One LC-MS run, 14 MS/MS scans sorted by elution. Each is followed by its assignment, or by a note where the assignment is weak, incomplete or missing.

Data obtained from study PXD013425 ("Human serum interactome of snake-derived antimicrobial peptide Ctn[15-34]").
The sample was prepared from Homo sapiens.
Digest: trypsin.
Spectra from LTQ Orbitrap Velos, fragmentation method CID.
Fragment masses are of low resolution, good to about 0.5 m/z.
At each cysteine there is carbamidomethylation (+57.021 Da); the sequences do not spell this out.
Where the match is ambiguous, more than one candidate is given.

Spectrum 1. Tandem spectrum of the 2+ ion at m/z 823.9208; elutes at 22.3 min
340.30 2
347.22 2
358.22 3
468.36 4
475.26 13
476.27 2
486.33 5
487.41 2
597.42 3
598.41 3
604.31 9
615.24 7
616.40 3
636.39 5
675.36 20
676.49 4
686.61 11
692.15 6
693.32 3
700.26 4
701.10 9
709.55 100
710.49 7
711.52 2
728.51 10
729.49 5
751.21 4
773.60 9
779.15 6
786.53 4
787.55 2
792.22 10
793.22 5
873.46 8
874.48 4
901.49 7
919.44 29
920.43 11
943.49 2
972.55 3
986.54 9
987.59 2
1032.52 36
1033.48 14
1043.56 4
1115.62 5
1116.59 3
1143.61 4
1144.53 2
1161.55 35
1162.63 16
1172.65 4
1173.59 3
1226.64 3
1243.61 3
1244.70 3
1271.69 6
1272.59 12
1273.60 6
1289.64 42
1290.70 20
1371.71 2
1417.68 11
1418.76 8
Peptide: TKKQELS[Formyl]EAEQATR
Certainty: 90%
Other candidates: n/a
Labelled peaks:
340.30	b_3-18
347.22	y_3
358.22	b_3
468.36	b_4-18
475.26	y_4
476.27	y_4 isotope
486.33	b_4
597.42	b_5-18
598.41	b_5-17
604.31	y_5
615.24	b_5
616.40	b_5 isotope
675.36	y_6
676.49	y_6 isotope
686.61	b_12^2+
709.55	y_12^2+
728.51	b_6
729.49	b_6 isotope
773.60	y_13^2+
901.49	y_8-18
919.44	y_8
920.43	y_8 isotope
972.55	b_8
1032.52	y_9
1033.48	y_9 isotope
1043.56	b_9
1143.61	y_10-18
1161.55	y_10
1162.63	y_10 isotope
1172.65	b_10
1173.59	b_10 isotope
1271.69	y_11-18
1272.59	y_11-17
1273.60	y_11-17 isotope
1289.64	y_11
1290.70	y_11 isotope
1371.71	b_12
1417.68	y_12
1418.76	y_12 isotope

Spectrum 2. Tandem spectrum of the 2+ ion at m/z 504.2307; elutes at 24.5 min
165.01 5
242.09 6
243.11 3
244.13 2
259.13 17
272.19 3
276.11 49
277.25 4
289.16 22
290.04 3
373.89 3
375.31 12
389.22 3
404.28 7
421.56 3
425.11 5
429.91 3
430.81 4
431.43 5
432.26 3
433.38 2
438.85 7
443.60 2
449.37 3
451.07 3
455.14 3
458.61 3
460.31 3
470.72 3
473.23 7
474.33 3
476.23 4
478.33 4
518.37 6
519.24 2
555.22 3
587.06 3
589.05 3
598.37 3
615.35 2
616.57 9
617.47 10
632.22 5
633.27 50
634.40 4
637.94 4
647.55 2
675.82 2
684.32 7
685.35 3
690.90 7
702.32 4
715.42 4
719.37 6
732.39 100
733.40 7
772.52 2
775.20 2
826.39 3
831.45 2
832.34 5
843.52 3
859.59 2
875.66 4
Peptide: FQVDNN[Deamidated]NR
Certainty: 90%
Other candidates: n/a
Labelled peaks:
259.13	b_2-17
272.19	y_2-17
276.11	b_2
289.16	y_2
375.31	b_3
404.28	y_3
473.23	b_4-17
474.33	b_4-17 isotope
518.37	y_4
519.24	y_4 isotope
615.35	y_5-18
633.27	y_5
634.40	y_5 isotope
702.32	b_6-17
719.37	b_6
732.39	y_6
733.40	y_6 isotope

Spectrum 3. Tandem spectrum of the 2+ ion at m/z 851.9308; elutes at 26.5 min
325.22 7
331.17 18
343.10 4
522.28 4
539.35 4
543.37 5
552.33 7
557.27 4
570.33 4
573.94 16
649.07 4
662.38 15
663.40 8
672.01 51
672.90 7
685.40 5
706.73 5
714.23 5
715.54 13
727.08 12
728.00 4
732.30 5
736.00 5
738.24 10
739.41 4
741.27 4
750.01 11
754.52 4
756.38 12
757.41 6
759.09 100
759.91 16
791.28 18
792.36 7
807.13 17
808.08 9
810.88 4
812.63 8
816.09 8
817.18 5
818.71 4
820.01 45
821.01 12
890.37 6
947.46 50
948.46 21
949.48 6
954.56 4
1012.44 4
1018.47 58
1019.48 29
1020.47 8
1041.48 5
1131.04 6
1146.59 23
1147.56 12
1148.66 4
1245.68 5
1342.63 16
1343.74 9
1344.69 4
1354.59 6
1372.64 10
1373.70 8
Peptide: ADSSPVKAGVETT[Formyl]TPSK
Certainty: 35%
Other candidates: ADSSPVKAGVETTT[Formyl]PSK (35%); ADSSPVKAGVET[Formyl]TTPSK (20%); anything else (10%)
Localization is not certain.
Labelled peaks, taking the likeliest candidate:
331.17	y_3
343.10	b_4-18
539.35	b_6-18
557.27	b_6
573.94	y_11^2+
662.38	y_6
663.40	y_6 isotope
672.01	y_13^2+
685.40	b_7
715.54	y_14^2+
750.01	y_15-18^2+
756.38	b_8
757.41	b_8 isotope
759.09	y_15^2+
791.28	y_7
792.36	y_7 isotope
890.37	y_8
947.46	y_9
948.46	y_9 isotope
1018.47	y_10
1019.48	y_10 isotope
1041.48	b_11
1146.59	y_11
1147.56	y_11 isotope
1245.68	y_12
1342.63	y_13
1343.74	y_13 isotope
1354.59	b_14-18
1372.64	b_14
1373.70	b_14 isotope

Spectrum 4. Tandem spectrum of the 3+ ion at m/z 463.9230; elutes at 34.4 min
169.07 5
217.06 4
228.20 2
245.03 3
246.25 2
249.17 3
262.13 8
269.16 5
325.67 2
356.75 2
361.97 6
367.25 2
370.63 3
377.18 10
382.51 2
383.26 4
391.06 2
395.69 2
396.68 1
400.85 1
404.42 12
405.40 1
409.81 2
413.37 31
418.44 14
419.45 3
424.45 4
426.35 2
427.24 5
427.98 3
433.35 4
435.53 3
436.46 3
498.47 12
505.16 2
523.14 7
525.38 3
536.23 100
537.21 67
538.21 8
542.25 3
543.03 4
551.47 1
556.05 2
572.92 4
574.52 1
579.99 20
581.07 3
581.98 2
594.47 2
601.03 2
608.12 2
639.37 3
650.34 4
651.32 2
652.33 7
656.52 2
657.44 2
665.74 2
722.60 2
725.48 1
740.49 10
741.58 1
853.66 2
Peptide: VKLIANTLCN[Deamidated]SR
Certainty: 99%
Other candidates: n/a
Labelled peaks:
228.20	b_2
262.13	y_2
269.16	y_4^2+
377.18	y_3
418.44	b_8-18^2+
427.24	b_8^2+
433.35	y_7^2+
498.47	b_9-18^2+
537.21	y_4
538.21	y_4 isotope
639.37	b_6
650.34	y_5
651.32	y_5 isotope
740.49	b_7
741.58	b_7 isotope

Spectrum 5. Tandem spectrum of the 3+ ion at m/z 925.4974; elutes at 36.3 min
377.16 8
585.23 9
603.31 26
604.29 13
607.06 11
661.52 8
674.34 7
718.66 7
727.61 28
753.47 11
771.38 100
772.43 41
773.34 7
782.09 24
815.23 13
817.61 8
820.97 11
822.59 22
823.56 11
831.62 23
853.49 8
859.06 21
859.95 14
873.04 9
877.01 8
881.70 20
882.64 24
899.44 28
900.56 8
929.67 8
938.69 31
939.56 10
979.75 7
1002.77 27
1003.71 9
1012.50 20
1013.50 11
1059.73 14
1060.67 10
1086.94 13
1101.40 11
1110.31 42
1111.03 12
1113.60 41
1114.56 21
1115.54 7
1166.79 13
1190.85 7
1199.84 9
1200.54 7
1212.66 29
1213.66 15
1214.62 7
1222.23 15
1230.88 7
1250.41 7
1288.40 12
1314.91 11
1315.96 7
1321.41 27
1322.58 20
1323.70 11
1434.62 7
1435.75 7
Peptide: KTPAPQPQAPPPQPTQPLQ[Deamidated]PKAQ[Deamidated]AGAK
Certainty: 50%
Other candidates: KTPAPQPQAPPPQ[Deamidated]PTQPLQPKAQ[Deamidated]AGAK (15%); KTPAPQ[Deamidated]PQAPPPQPTQPLQPKAQ[Deamidated]AGAK (5%); KTPAPQPQ[Deamidated]APPPQPTQPLQPKAQ[Deamidated]AGAK (5%); anything else (25%)
Localization is not certain.
Labelled peaks, taking the likeliest candidate:
674.34	y_7
753.47	y_8-18
771.38	y_8
772.43	y_8 isotope
822.59	y_16-18^2+
831.62	y_16^2+
881.70	b_17^2+
1002.77	b_19^2+
1110.31	y_11
1113.60	b_11
1114.56	b_11 isotope
1314.91	b_26^2+ or y_26-18^2+

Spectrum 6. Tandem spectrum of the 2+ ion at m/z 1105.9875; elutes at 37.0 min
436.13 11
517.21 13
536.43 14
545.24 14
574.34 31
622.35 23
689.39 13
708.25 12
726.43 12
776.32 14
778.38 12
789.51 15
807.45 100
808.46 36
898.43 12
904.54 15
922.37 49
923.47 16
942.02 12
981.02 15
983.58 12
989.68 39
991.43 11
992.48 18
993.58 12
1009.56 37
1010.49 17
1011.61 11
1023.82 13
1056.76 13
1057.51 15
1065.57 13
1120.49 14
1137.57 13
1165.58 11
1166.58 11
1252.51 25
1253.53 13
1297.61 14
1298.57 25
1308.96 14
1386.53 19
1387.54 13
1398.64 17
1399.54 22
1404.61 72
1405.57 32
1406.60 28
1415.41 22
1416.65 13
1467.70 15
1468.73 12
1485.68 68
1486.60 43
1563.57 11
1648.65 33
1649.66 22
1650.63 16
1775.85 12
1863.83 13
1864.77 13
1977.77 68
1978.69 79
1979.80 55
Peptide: VGATSFYSTCQSN[Deamidated]GKWSN[Deamidated]SK
Certainty: 99%
Other candidates: n/a
Labelled peaks:
436.13	y_4
545.24	b_6-18
622.35	y_5
726.43	b_7
789.51	y_7-18
807.45	y_7
808.46	y_7 isotope
898.43	y_15^2+
904.54	y_8-18
922.37	y_8
923.47	y_8 isotope
942.02	y_16^2+
983.58	y_17-18^2+
989.68	b_18^2+
991.43	y_9-18
992.48	y_9-17 or y_17^2+
1009.56	y_9
1010.49	y_9 isotope
1056.76	y_19^2+
1120.49	y_10-17
1137.57	y_10
1297.61	y_11
1386.53	b_13-18
1398.64	y_12
1404.61	b_13
1405.57	b_13 isotope
1467.70	y_13-18
1468.73	y_13-18 isotope
1485.68	y_13
1486.60	y_13 isotope
1648.65	y_14
1649.66	y_14 isotope
1775.85	b_16
1977.77	b_18
1978.69	b_18 isotope

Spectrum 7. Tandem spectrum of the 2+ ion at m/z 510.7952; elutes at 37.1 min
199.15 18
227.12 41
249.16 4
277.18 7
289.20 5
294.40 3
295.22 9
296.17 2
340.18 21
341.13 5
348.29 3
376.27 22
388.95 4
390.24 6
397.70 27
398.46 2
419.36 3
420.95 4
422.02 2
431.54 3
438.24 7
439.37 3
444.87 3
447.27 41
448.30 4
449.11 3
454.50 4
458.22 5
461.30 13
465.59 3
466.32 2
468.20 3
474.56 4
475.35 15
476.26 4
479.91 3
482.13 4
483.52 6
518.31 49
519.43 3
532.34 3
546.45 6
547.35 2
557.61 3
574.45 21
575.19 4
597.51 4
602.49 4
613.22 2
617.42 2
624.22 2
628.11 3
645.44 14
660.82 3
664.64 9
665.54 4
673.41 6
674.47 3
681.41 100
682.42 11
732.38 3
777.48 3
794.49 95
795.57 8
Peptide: LIYK[Formyl]VSNR
Certainty: 90%
Other candidates: n/a
Labelled peaks:
199.15	a_2
227.12	b_2
289.20	y_2
376.27	y_3
390.24	b_3
397.70	y_6^2+
475.35	y_4
476.26	y_4 isotope
546.45	b_4
547.35	b_4 isotope
645.44	b_5
777.48	y_6-17
794.49	y_6
795.57	y_6 isotope

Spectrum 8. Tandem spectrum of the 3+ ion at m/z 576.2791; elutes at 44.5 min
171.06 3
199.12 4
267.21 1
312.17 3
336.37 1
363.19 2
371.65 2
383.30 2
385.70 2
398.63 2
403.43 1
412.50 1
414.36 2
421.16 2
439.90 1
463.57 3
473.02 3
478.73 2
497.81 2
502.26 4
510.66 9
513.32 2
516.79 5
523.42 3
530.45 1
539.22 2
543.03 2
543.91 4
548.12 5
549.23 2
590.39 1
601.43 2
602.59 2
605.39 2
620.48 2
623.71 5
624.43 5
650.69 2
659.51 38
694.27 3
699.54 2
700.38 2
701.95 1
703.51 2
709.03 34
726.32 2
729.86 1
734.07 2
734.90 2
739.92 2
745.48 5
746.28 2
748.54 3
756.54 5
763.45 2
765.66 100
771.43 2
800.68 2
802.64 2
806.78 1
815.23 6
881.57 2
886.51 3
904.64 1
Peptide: GSVHQNFADFTFATGK
Certainty: 35%
Other candidates: SPQPLM[Oxidation]TDFERSFR (25%); anything else (40%)
More than one peptide fits the precursor and some of the fragments.
Labelled peaks, taking the likeliest candidate:
523.42	y_5
624.43	y_6
771.43	y_7
886.51	y_8

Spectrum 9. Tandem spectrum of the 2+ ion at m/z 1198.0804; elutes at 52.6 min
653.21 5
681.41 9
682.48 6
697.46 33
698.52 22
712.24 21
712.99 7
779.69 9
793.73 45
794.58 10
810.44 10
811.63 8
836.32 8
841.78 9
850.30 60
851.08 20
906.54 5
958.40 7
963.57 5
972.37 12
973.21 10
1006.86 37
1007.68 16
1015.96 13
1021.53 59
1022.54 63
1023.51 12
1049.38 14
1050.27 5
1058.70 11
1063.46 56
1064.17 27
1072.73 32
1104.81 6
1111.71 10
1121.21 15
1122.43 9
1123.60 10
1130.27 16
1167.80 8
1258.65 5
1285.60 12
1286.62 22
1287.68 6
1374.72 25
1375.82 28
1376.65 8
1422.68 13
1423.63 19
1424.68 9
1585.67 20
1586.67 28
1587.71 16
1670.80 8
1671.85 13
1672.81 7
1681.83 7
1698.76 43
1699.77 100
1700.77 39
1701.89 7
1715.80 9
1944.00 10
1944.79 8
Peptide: FFTREPQDTYHYLPFSLPH
Certainty: 99%
Other candidates: n/a
Labelled peaks:
653.21	a_5
681.41	b_5
697.46	y_6
793.73	b_12^2+
810.44	y_7
850.30	b_13^2+
906.54	b_7
1021.53	b_8
1285.60	b_10
1374.72	y_11
1422.68	b_11
1585.67	b_12
1670.80	a_13
1681.83	b_13-17
1698.76	b_13

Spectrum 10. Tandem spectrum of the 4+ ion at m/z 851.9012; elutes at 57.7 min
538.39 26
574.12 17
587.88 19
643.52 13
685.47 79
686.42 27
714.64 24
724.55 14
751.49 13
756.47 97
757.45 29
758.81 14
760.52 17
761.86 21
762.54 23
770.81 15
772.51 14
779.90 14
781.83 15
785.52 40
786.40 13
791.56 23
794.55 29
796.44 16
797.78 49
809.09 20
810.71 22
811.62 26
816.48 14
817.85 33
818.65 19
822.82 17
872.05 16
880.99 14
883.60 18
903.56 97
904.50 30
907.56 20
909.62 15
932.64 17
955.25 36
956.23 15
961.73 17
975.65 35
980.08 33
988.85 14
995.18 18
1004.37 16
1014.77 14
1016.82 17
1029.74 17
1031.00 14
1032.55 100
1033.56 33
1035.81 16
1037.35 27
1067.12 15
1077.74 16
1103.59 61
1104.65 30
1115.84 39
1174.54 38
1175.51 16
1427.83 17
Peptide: TDTSHHDQDHPTFN[Deamidated]KITPN[Deamidated]LAEFAFSLYR
Certainty: 55%
Other candidates: TDTSHHDQDHPTFN[Deamidated]KITPNLAEFAFSLYR isolated at M+1 (30%); TDTSHHDQ[Deamidated]DHPTFNKITPN[Deamidated]LAEFAFSLYR (5%)
Labelled peaks, taking the likeliest candidate:
538.39	y_4
587.88	b_10^2+
685.47	y_5
686.42	y_5 isotope
756.47	y_6
757.45	y_6 isotope
760.52	b_13^2+
809.09	b_14-18^2+
817.85	b_14^2+
903.56	y_7
904.50	y_7 isotope
955.25	y_24^3+
1032.55	y_8
1033.56	y_8 isotope
1037.35	b_9 or b_18^2+
1103.59	y_9
1104.65	y_9 isotope
1174.54	b_10
1175.51	b_10 isotope

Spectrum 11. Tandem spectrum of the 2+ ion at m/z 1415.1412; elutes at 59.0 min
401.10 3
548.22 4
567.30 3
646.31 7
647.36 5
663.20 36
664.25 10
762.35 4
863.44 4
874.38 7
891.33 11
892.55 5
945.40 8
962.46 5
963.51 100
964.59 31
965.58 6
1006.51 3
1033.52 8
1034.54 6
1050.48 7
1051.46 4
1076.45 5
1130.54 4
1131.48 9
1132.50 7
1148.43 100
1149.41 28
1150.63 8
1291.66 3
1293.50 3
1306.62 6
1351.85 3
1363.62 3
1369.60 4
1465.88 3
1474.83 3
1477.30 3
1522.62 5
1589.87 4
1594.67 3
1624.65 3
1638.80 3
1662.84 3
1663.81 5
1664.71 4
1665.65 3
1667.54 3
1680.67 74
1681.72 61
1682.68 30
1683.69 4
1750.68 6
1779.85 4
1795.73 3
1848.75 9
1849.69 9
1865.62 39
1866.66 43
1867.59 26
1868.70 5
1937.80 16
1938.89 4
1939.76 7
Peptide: REDFDVEAADSAGNCLDSLVFVAGDR isolated at M+1
Certainty: 90%
Other candidates: n/a
Labelled peaks:
548.22	b_4
663.20	b_5
664.25	y_6
762.35	b_6
863.44	a_7
874.38	b_7-17
891.33	b_7
945.40	b_8-17 or y_9-18
962.46	b_8
963.51	y_9
964.59	y_9 isotope
1130.54	b_10-18
1131.48	b_10-17
1132.50	b_10-17 isotope
1148.43	b_10
1149.41	b_10 isotope
1306.62	b_12
1363.62	b_13
1522.62	y_14
1662.84	y_16-18
1680.67	y_16
1681.72	y_16 isotope
1750.68	b_16
1795.73	y_17
1848.75	y_18-18 or b_17-17
1865.62	b_17
1937.80	y_19
1938.89	y_19 isotope

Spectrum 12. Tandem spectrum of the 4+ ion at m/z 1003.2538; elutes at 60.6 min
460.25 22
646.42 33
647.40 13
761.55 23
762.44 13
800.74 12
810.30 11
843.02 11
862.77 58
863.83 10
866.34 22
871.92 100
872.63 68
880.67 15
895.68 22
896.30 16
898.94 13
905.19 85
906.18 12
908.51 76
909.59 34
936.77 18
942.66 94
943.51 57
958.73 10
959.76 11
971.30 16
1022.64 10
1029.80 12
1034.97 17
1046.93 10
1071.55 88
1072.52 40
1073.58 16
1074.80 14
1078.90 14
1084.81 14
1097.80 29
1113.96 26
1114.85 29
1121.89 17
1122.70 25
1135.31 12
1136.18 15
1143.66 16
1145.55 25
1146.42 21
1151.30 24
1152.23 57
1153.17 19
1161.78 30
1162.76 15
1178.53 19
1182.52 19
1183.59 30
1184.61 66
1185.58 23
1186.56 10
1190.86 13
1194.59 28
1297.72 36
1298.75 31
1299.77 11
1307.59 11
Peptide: ADLEKLTSLSDRYVSHFETEGPHVLLYFDSVPTSR isolated at M+1
Certainty: 35%
Other candidates: ADLEKLTSLSDR[Deamidated]YVSHFETEGPHVLLYFDSVPTSR (35%); anything else (30%)
The extra dalton could be deamidation or an isotope peak.
Labelled peaks, taking the likeliest candidate:
460.25	y_4
646.42	y_6
647.40	y_6 isotope
761.55	y_7
762.44	y_7 isotope
871.92	b_23^3+
905.19	b_24^3+
908.51	y_8
909.59	y_8 isotope
942.66	b_25^3+
959.76	y_17^2+
1071.55	y_9
1072.52	y_9 isotope
1097.80	y_19^2+
1161.78	b_20^2+
1184.61	y_10
1185.58	y_10 isotope
1297.72	y_11
1298.75	y_11 isotope

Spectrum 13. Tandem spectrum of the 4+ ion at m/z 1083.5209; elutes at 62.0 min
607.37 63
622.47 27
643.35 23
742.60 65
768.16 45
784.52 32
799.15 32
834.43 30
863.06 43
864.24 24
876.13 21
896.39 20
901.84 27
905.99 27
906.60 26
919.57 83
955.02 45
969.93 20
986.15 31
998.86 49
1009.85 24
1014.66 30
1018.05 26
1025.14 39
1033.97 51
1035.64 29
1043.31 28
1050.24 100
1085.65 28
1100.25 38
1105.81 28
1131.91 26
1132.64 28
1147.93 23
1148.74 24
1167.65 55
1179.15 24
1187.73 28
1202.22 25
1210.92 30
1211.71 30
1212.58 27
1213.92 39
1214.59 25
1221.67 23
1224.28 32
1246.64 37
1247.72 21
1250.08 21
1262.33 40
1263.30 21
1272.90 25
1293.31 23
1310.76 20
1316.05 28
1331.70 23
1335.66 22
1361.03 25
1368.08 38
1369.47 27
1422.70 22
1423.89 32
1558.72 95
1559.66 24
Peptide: VQGVEFSHRLNTDIAGLASAIDM[Oxidation]STNYN[Deamidated]SDSLHFSNVFR isolated at M+1
Certainty: 85%
Other candidates: anything else (15%)
Labelled peaks:
622.47	y_5
643.35	b_6-17
742.60	b_13^2+
799.15	b_14^2+
834.43	b_15^2+
863.06	b_16^2+
906.60	y_7
919.57	b_17^2+
955.02	b_18^2+
969.93	b_27^3+
998.86	b_19^2+
1025.14	b_20-18^2+
1033.97	b_20^2+
1132.64	y_19^2+
1211.71	y_21^2+
1221.67	y_10 or b_23^2+
1224.28	y_33^3+
1316.05	b_25^2+
1368.08	y_25^2+
1423.89	y_12 or y_26^2+

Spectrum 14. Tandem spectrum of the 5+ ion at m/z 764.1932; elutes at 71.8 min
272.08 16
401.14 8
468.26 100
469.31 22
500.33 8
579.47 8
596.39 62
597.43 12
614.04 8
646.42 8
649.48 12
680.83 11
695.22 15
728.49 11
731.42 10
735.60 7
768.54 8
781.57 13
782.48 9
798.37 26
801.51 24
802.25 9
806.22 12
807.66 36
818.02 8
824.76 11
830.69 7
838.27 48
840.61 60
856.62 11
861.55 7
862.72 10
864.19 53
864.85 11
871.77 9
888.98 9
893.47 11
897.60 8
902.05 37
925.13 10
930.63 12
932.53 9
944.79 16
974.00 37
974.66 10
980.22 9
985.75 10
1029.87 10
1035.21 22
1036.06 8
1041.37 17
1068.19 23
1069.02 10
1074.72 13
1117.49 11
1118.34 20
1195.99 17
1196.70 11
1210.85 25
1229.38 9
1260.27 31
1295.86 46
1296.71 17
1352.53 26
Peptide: VFQYIDLHQDEFVQTLKEWVAIESDSVQPVPR isolated at M+1
Certainty: 98%
Other candidates: n/a
Labelled peaks:
272.08	y_2
468.26	y_4
469.31	y_4 isotope
596.39	y_5
597.43	y_5 isotope
614.04	y_11^2+ or y_16^3+
649.48	y_12^2+
695.22	y_6
768.54	b_12^2+
807.66	b_19^3+
818.02	b_13^2+
840.61	b_20^3+
856.62	y_15^2+
861.55	b_7-18
864.19	b_21^3+
897.60	y_8
902.05	b_22^3+
932.53	b_15^2+
974.00	b_24^3+
1041.37	b_26^3+
1117.49	b_18^2+
1210.85	b_19^2+
1260.27	b_20^2+
1295.86	b_21^2+
1352.53	b_22^2+